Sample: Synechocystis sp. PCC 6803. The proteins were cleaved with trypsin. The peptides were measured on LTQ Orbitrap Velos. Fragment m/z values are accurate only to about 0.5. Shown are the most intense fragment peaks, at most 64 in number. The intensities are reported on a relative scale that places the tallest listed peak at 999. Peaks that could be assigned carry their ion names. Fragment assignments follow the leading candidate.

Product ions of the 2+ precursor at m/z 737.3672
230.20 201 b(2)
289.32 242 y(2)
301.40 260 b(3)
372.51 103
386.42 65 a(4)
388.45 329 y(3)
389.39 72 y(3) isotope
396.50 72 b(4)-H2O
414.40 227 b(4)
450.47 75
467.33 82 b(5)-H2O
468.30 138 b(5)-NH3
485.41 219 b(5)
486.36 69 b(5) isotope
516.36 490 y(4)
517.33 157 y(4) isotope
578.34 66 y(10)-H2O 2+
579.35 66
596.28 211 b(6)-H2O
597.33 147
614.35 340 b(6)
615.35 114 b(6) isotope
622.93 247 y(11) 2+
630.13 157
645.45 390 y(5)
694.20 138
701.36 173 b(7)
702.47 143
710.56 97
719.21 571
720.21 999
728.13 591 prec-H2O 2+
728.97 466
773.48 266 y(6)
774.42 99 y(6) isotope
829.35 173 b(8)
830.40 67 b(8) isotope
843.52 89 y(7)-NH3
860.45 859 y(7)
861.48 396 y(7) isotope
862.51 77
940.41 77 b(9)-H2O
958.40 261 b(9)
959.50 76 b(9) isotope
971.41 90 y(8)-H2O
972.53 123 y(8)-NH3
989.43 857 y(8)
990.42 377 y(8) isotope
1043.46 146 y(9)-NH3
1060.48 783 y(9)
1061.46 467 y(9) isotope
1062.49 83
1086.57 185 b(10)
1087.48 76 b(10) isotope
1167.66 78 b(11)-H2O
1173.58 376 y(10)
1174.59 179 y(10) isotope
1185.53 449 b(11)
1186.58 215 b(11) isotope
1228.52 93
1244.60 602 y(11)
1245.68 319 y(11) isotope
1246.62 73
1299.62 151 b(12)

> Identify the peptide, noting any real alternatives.
TQALAESQEQVNR
Estimated confidence: high
Other possibilities: none

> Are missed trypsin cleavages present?
Zero missed sites.

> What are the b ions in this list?
b2, b3, b4, b5, b6, b7, b8, b9, b10, b11 and b12.